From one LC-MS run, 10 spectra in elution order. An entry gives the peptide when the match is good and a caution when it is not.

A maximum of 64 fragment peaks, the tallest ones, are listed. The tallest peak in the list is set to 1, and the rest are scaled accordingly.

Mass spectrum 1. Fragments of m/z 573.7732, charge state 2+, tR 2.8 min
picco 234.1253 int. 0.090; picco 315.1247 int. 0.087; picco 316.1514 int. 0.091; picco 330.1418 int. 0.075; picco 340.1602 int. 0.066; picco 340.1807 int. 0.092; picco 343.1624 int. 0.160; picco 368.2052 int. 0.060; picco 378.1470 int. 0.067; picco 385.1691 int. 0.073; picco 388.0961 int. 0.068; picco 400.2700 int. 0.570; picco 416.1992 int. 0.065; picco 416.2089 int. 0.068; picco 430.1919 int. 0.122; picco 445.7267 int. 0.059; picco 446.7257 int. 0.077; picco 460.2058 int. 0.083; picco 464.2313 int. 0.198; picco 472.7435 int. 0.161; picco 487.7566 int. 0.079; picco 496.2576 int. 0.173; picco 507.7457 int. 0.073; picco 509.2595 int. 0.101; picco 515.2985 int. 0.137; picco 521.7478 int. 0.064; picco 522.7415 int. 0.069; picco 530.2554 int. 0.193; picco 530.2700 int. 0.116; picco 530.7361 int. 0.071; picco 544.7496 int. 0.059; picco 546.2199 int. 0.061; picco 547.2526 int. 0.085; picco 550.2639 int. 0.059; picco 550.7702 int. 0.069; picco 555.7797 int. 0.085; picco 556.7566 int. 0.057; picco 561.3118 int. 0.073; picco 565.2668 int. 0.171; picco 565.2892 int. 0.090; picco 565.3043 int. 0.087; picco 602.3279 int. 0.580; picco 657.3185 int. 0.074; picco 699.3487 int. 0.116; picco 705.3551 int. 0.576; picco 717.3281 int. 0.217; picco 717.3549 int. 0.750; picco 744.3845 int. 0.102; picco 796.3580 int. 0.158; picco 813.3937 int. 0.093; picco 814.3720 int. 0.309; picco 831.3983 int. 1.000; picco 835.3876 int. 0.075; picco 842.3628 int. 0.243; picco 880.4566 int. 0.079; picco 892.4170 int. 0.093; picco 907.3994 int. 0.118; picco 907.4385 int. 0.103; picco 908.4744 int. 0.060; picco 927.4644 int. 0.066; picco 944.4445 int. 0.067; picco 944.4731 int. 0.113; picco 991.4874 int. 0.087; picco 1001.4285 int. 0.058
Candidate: SDLNDSDPKR
Confidence: high
Molecular formula: C45H75N15O20
Monoisotopic mass: 1145.5313 Da
Mass error: +0.5 ppm
Share of listed intensity explained: 53%
Annotated peaks: 831.3983: y(7) | 717.3549: y(6) | 602.3279: y(5) | 400.2700: y(3) | 814.3720: y(7)-NH3 | 464.2313: y(8)-NH3(2+) | 530.2554: y(9)(2+) | 565.2668: prec-NH3(2+) | 472.7435: y(8)(2+) | 343.1624: DLN internal | 515.2985: y(4) | 430.1919: b(4) | 699.3487: y(6)-H2O | 944.4731: y(8) | 813.3937: y(7)-H2O | 316.1514: b(3) | 927.4644: y(8)-NH3 | 416.1992: y(7)(2+) | 521.7478: y(9)-NH3(2+)

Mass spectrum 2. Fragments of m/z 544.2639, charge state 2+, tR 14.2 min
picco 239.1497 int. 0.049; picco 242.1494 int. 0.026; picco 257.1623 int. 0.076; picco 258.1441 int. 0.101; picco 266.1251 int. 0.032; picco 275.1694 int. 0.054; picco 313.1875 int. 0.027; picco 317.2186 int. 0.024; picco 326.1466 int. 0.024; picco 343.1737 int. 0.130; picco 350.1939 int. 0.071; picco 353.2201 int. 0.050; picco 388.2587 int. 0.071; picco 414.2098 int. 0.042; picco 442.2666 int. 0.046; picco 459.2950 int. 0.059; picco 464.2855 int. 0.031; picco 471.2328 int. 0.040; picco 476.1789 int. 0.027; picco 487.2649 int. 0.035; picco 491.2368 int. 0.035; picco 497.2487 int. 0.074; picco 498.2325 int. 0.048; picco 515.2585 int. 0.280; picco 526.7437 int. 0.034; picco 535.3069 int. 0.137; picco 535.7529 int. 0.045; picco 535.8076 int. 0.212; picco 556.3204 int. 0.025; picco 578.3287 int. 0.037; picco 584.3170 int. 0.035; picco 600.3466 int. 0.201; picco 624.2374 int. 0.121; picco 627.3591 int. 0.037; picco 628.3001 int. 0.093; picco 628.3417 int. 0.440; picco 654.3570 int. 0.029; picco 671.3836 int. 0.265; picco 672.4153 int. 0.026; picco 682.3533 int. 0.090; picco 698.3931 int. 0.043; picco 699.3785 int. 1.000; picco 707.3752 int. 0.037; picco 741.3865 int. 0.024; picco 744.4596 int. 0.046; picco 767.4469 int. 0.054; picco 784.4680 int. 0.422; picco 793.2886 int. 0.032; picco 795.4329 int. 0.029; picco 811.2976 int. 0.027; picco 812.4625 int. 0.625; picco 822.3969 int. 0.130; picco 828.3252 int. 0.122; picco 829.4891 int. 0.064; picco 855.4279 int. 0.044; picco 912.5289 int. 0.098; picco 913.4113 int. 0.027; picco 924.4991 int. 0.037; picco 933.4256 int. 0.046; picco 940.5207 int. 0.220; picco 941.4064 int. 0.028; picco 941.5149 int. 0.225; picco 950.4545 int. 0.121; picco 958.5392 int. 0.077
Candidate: HQDENFGLK
Confidence: fairly high
Molecular formula: C47H70N14O16
Monoisotopic mass: 1086.5094 Da
Mass error: +3.5 ppm
Share of listed intensity explained: 12%
Annotated peaks: 822.3969: y(7) | 828.3252: b(7) | 624.2374: b(5) | 950.4545: y(8) | 933.4256: y(8)-NH3 | 535.7529: prec-NH3(2+) | 578.3287: y(5) | 707.3752: y(6) | 266.1251: b(2) | 464.2855: y(4) | 941.4064: b(8) | 811.2976: b(7)-NH3 | 913.4113: a(8) | 317.2186: y(3)

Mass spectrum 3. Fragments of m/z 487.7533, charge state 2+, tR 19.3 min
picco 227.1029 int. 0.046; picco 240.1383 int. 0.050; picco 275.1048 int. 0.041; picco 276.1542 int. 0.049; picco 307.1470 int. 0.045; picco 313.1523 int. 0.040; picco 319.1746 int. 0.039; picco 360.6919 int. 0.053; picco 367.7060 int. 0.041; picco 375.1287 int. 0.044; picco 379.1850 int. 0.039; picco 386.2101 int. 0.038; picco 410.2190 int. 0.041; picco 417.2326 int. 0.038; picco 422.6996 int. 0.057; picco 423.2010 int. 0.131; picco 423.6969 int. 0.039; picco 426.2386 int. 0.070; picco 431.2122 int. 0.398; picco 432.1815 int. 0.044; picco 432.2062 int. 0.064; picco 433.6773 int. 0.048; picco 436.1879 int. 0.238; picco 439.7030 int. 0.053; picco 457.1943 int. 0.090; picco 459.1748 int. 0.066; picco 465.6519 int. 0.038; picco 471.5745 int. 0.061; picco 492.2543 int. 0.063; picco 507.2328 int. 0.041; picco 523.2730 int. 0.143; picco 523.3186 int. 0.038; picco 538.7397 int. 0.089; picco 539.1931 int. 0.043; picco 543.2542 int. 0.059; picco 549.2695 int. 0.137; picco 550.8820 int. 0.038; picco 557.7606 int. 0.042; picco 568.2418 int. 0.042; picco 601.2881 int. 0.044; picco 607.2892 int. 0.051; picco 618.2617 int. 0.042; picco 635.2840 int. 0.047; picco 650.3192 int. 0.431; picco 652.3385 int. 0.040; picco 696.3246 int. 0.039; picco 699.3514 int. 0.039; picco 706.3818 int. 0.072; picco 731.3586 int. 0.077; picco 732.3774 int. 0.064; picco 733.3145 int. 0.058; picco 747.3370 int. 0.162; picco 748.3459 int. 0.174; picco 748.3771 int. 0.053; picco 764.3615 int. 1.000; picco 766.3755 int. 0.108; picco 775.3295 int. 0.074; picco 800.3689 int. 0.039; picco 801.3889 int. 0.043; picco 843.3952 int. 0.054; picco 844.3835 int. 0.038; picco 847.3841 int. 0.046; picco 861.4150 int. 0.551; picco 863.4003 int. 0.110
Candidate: LPNTIC[Carbamidomethyl]EK
Confidence: high
Molecular formula: C41H71N11O14S
Monoisotopic mass: 973.4903 Da
Mass error: +1.8 ppm
Share of listed intensity explained: 53%
Annotated peaks: 764.3615: y(6) | 861.4150: y(7) | 650.3192: y(5) | 431.2122: y(7)(2+) | 436.1879: y(3) | 747.3370: y(6)-NH3 | 549.2695: y(4) | 426.2386: b(4) | 422.6996: y(7)-NH3(2+) | 843.3952: y(7)-H2O | 276.1542: y(2) | 313.1523: PNT internal | 699.3514: b(6) | 844.3835: y(7)-NH3

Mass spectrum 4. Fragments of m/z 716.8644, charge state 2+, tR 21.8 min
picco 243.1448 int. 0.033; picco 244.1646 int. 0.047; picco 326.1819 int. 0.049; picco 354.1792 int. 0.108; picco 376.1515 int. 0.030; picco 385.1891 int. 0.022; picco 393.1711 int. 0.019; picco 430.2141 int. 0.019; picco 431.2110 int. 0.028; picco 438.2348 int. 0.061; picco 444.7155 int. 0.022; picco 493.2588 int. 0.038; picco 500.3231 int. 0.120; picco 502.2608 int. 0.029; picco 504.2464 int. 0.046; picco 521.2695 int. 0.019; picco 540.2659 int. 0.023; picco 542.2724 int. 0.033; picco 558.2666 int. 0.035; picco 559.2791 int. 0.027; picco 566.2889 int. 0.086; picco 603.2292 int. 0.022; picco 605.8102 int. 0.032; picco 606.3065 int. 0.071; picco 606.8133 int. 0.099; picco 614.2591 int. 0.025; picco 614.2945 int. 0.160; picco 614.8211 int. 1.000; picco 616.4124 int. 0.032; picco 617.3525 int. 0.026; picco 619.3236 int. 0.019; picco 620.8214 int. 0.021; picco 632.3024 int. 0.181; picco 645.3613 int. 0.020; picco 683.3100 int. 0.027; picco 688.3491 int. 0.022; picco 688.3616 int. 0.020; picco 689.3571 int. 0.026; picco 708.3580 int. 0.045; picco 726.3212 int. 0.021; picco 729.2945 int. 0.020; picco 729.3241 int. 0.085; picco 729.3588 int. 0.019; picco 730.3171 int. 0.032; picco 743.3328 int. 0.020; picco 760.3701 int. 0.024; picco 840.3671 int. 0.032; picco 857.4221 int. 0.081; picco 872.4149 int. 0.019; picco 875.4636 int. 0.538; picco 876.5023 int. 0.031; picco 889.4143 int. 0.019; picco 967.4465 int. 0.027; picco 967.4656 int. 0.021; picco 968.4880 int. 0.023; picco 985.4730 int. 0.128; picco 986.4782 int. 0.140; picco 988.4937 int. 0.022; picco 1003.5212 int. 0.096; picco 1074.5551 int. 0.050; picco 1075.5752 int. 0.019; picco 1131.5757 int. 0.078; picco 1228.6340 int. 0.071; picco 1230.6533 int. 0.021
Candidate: GFPGAQPYDKQPK
Confidence: high
Molecular formula: C66H97N17O19
Monoisotopic mass: 1431.7147 Da
Mass error: -0.3 ppm
Share of listed intensity explained: 74%
Annotated peaks: 614.8211: y(11)(2+) | 875.4636: y(7) | 632.3024: PYDKQ internal | 614.2945: PGAQPY internal | 986.4782: y(8)-NH3 | 500.3231: y(4) | 354.1792: PGAQ internal | 606.8133: y(11)-NH3(2+) M+1 | 1003.5212: y(8) | 566.2889: y(10)(2+) | 1131.5757: y(10) | 606.3065: y(11)-NH3(2+) | 1228.6340: y(11) | 438.2348: y(7)(2+) | 1074.5551: y(9) | 244.1646: y(2) | 504.2464: PYDK internal | 708.3580: prec-NH3(2+) | 493.2588: y(8)-H2O(2+) | 558.2666: b(6) | 605.8102: y(11)-H2O(2+) | 376.1515: PYD internal | 502.2608: y(8)(2+) | 540.2659: b(6)-H2O | 688.3491: y(12)(2+) | 729.3588: PYDKQP internal | 430.2141: b(5)

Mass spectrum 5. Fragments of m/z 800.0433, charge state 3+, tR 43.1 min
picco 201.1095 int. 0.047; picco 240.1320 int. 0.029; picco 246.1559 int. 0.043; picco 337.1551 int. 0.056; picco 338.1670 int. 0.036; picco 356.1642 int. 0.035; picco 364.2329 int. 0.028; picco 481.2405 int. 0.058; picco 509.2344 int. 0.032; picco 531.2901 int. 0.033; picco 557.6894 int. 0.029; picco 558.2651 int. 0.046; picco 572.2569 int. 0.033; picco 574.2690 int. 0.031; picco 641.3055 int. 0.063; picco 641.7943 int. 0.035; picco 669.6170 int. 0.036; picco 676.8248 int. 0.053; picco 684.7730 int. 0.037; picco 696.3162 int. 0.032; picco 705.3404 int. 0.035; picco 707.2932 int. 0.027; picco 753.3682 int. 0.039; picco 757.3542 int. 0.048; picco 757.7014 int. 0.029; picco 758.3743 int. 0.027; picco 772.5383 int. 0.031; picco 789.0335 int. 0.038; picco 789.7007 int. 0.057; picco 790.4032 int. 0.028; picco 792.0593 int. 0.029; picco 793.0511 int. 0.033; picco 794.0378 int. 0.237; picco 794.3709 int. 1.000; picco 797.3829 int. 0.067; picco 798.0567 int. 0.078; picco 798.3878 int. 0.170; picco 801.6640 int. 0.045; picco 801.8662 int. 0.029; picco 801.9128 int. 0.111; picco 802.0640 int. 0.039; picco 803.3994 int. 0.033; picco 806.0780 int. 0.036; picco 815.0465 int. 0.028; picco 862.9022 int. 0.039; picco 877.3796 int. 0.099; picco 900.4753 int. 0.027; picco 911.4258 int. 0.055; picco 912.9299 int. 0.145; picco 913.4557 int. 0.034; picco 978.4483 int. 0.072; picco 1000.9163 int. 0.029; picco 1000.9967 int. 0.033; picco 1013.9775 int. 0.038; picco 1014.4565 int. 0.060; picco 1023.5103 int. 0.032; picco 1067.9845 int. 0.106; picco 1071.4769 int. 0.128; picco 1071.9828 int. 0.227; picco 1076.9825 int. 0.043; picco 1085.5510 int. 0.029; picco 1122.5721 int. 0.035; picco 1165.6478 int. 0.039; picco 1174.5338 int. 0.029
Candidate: QKDAMTEEIAGPHIC[Carbamidomethyl]GEGIDAR
Confidence: fairly high
Molecular formula: C98H160N30O36S2
Monoisotopic mass: 2397.1053 Da
Mass error: +1.2 ppm
Share of listed intensity explained: 56%
Annotated peaks: 794.3709: prec-NH3(3+) | 794.0378: prec-H2O(3+) | 1071.9828: y(20)(2+) M+1 | 912.9299: y(17)(2+) | 1071.4769: y(20)(2+) | 1067.9845: b(20)-H2O(2+) | 877.3796: y(8) | 978.4483: y(18)(2+) | 641.3055: y(12)(2+) | 676.8248: y(13)(2+) | 757.3542: y(21)(3+) | 1076.9825: b(20)(2+) | 246.1559: y(2) | 1013.9775: y(19)(2+) | 531.2901: y(5) | 696.3162: b(13)-NH3(2+) | 574.2690: b(5) | 240.1320: b(2)-NH3 | 1174.5338: b(11)

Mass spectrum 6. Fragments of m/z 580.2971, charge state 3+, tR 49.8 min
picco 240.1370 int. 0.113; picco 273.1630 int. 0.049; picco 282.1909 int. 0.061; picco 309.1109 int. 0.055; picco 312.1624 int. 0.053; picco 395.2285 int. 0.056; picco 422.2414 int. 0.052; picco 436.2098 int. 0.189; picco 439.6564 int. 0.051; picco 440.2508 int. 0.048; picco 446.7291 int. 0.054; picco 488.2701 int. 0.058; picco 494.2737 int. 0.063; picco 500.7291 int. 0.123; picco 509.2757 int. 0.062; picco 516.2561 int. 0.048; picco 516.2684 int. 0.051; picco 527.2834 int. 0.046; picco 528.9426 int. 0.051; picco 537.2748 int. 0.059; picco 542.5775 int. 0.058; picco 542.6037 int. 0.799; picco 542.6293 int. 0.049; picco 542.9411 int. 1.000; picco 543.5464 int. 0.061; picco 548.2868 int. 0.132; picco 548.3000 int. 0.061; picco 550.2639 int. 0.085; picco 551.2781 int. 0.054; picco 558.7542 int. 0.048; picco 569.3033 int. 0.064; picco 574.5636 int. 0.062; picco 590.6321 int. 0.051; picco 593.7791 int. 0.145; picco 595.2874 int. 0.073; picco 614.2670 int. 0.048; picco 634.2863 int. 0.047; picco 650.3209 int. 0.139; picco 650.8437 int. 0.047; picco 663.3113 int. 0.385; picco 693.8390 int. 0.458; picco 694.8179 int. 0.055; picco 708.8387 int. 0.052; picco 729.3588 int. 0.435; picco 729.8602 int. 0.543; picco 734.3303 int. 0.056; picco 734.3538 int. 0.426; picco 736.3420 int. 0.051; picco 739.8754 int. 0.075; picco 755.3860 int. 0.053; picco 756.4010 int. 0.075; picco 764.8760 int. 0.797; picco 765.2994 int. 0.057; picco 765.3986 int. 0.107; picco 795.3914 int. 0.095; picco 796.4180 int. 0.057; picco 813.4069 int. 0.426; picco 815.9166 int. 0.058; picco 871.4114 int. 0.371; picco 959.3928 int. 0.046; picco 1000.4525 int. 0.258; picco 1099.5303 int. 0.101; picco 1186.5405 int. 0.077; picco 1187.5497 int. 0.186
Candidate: IPAASLSVEHADMLER
Confidence: high
Molecular formula: C74H123N21O25S
Monoisotopic mass: 1737.8720 Da
Mass error: -1.4 ppm
Share of listed intensity explained: 75%
Annotated peaks: 542.9411: y(15)(3+) M+1 | 542.6037: y(15)(3+) | 764.8760: y(14)(2+) | 729.8602: y(13)(2+) M+1 | 693.8390: y(12)(2+) | 729.3588: y(13)(2+) | 813.4069: y(15)(2+) | 734.3538: y(6) | 663.3113: y(5) | 871.4114: y(7) | 1000.4525: y(8) | 436.2098: y(7)(2+) | 593.7791: y(10)(2+) | 650.3209: y(11)(2+) | 548.2868: y(4) | 500.7291: y(8)(2+) | 240.1370: PAA internal | 1099.5303: y(9) | 550.2639: y(9)(2+) | 1186.5405: y(10) | 494.2737: b(10)-H2O(2+) | 422.2414: b(5)-H2O | 440.2508: b(5) | 527.2834: PAASLS internal

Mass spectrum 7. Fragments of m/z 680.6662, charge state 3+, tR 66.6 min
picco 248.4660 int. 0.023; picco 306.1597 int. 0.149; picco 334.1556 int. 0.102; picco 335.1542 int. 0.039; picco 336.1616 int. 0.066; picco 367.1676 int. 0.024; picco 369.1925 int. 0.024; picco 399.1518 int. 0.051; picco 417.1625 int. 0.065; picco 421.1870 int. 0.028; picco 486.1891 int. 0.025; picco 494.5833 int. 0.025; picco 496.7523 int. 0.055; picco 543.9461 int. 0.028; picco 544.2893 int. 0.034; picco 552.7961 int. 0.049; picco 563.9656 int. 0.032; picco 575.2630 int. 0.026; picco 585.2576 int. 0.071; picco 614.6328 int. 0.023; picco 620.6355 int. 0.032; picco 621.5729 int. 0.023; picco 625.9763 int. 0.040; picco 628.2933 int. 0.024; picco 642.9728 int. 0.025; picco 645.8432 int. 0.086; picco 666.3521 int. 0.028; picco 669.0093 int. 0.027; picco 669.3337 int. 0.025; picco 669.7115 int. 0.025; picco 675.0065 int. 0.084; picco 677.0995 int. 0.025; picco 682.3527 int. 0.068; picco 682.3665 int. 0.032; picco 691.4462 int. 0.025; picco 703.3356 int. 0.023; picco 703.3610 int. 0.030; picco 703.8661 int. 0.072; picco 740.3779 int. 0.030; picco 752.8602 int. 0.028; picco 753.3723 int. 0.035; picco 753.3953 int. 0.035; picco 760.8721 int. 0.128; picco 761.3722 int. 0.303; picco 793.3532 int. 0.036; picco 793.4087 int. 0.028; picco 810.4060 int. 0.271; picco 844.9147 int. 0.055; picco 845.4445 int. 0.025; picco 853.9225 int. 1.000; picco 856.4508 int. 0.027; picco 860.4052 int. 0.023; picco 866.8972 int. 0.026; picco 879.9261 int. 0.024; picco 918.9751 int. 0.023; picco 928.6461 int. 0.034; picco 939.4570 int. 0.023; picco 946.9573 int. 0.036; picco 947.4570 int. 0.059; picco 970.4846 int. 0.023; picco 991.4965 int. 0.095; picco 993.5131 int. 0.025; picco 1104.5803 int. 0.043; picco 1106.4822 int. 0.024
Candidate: FWSVDDSVIHTQYSSLR
Confidence: high
Molecular formula: C92H134N24O29
Monoisotopic mass: 2038.9749 Da
Mass error: +0.9 ppm
Share of listed intensity explained: 55%
Annotated peaks: 853.9225: y(15)(2+) | 810.4060: y(14)(2+) | 306.1597: a(2) | 760.8721: y(13)(2+) | 334.1556: b(2) | 991.4965: y(8) | 645.8432: y(11)(2+) | 417.1625: SVDD internal | 947.4570: y(16)(2+) M+1 | 844.9147: y(15)-H2O(2+) | 552.7961: y(9)(2+) | 1104.5803: y(9) | 946.9573: y(16)(2+) | 753.3953: y(6) | 703.3610: y(12)(2+) | 421.1870: b(3)

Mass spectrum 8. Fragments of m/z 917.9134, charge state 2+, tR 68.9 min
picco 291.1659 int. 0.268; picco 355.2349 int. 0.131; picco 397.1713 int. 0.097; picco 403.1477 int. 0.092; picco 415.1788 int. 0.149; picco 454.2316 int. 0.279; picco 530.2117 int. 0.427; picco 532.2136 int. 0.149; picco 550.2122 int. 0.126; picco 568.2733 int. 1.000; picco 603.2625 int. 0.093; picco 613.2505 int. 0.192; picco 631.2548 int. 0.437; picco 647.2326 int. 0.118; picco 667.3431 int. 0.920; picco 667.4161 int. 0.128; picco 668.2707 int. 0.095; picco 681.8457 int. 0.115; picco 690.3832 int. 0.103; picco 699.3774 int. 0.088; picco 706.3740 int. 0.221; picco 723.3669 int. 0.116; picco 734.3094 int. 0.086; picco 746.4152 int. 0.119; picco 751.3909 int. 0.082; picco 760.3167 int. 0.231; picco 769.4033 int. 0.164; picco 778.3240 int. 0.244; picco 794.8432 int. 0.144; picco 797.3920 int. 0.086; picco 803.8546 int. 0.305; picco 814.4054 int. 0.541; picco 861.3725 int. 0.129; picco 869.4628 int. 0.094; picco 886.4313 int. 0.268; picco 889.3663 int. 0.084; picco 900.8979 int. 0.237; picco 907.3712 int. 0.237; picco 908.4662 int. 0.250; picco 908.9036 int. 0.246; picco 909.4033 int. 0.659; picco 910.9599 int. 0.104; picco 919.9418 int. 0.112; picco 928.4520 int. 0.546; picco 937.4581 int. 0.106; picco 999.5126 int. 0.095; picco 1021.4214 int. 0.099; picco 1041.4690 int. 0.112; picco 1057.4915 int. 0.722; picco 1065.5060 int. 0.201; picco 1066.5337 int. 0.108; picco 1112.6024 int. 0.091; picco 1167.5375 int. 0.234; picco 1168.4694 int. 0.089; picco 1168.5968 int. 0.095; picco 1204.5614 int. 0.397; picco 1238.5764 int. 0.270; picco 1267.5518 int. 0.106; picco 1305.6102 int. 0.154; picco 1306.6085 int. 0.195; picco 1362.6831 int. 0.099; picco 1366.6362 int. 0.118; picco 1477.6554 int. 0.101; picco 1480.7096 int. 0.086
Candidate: LDEGDTFENFVNYGSK
Confidence: high
Molecular formula: C81H115N19O30
Monoisotopic mass: 1833.8057 Da
Mass error: +3.6 ppm
Share of listed intensity explained: 67%
Annotated peaks: 568.2733: y(5) | 667.3431: y(6) | 1057.4915: y(9) | 909.4033: prec-NH3(2+) | 928.4520: y(8) | 814.4054: y(7) | 631.2548: b(6) | 530.2117: b(5) | 1204.5614: y(10) | 803.8546: y(14)(2+) | 454.2316: y(4) | 291.1659: y(3) | 908.9036: prec-H2O(2+) | 778.3240: b(7) | 907.3712: b(8) | 760.3167: b(7)-H2O | 1306.6085: y(11) M+1 | 613.2505: b(6)-H2O | 1305.6102: y(11) | 415.1788: b(4) | 794.8432: y(14)-H2O(2+) | 861.3725: y(15)(2+) | 1267.5518: b(11) | 1477.6554: y(13) | 1021.4214: b(9) | 397.1713: b(4)-H2O | 603.2625: a(6) | 403.1477: EGDT internal | 1168.4694: b(10) | 797.3920: y(7)-NH3 | 889.3663: b(8)-H2O

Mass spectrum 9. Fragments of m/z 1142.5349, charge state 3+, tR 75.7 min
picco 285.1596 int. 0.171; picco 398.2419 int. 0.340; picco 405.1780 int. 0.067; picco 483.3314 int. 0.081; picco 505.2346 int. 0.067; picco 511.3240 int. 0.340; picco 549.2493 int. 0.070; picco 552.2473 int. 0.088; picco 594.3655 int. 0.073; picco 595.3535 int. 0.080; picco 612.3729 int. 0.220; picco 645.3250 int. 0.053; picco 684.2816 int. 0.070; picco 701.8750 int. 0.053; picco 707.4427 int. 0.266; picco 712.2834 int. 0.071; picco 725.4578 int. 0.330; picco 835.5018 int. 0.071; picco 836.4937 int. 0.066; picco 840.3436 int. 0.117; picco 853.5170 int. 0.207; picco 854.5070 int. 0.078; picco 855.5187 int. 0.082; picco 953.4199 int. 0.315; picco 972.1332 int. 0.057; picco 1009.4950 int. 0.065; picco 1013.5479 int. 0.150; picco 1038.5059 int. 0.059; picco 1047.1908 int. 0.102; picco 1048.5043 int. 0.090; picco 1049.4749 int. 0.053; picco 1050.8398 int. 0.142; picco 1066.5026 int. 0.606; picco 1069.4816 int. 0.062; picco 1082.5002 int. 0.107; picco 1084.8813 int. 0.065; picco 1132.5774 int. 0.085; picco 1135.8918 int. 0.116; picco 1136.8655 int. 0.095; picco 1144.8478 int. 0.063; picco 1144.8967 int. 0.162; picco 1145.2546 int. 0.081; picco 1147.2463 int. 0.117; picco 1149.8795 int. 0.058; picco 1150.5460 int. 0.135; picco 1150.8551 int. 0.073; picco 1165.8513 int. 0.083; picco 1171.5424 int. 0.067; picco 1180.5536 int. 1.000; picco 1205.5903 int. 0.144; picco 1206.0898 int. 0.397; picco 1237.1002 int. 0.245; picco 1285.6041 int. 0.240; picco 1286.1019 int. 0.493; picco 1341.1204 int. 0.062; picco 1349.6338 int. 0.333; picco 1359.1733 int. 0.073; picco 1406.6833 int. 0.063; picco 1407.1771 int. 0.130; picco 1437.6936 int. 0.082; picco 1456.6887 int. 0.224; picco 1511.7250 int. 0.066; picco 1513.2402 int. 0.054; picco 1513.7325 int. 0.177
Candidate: FEQFC[Carbamidomethyl]QLLPTGSEC[Carbamidomethyl]QAAGITPTHC[Carbamidomethyl]TVLTMK
Confidence: low
Annotated peaks: 1180.5536: y(22)(2+) | 1066.5026: b(8) | 953.4199: b(7) | 1237.1002: y(23)(2+) | 840.3436: b(6) | 1136.8655: prec-NH3(3+) | 1048.5043: b(8)-H2O | 552.2473: b(4) | 1437.6936: y(26)(2+) | 712.2834: b(5) | 549.2493: FC[Carbamidomethyl]QL internal | 684.2816: a(5) | 405.1780: b(3) | 1171.5424: y(22)-H2O(2+) | 1009.4950: y(18)(2+) | 1038.5059: a(8) | 1049.4749: b(8)-NH3

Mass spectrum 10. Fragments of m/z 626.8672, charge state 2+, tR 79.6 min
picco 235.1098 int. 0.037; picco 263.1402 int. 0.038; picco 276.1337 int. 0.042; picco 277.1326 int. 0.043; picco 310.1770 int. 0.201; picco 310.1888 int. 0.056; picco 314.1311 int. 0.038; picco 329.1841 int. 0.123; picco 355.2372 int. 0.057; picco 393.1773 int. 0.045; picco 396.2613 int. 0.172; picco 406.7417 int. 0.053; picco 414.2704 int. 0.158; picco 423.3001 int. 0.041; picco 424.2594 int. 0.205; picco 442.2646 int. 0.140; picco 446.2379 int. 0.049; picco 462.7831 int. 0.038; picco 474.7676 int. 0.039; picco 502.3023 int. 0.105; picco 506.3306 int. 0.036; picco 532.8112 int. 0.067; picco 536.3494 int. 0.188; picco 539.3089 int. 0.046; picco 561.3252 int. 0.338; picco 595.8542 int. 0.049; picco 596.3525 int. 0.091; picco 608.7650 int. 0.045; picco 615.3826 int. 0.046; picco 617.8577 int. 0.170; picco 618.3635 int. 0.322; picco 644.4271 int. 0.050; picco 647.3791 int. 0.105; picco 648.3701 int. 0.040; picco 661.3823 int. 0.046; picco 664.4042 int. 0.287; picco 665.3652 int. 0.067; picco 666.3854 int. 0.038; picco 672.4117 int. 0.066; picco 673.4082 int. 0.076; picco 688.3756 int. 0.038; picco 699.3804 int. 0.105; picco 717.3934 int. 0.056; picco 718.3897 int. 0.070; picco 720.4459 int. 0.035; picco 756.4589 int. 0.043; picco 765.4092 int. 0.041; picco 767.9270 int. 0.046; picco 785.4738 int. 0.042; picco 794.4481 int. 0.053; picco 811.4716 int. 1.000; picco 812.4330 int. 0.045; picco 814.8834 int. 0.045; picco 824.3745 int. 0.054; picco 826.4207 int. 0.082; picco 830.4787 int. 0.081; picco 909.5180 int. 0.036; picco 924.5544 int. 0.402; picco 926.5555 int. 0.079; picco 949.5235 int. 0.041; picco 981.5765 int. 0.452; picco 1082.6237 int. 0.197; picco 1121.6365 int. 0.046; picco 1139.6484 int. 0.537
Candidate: IGTGIFQLLYK
Confidence: high
Molecular formula: C61H97N13O15
Monoisotopic mass: 1251.7227 Da
Mass error: -2.3 ppm
Share of listed intensity explained: 74%
Annotated peaks: 811.4716: y(6) | 1139.6484: y(10) | 981.5765: y(8) | 924.5544: y(7) | 561.3252: y(10)-H2O(2+) | 618.3635: prec-NH3(2+) | 664.4042: y(5) | 424.2594: b(5)-H2O | 310.1770: y(2) | 1082.6237: y(9) | 536.3494: y(4) | 617.8577: prec-H2O(2+) | 414.2704: a(5) | 442.2646: b(5) | 329.1841: b(4) | 502.3023: IFQL internal | 699.3804: b(7)-H2O | 647.3791: y(5)-NH3 | 830.4787: b(8) | 532.8112: y(9)-H2O(2+) | 355.2372: QLL internal | 717.3934: b(7) | 794.4481: y(6)-NH3 | 446.2379: GIFQ internal | 1121.6365: y(10)-H2O | 276.1337: FQ internal | 462.7831: y(7)(2+)

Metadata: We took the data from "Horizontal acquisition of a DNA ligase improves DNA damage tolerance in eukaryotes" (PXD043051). Sample origin: Adineta vaga. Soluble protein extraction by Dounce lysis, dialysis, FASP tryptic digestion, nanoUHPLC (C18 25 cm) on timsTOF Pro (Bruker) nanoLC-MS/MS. Conditions of this sample: material: whole animal soluble protein extract. Digestion protease: trypsin. Acquired on timsTOF Pro.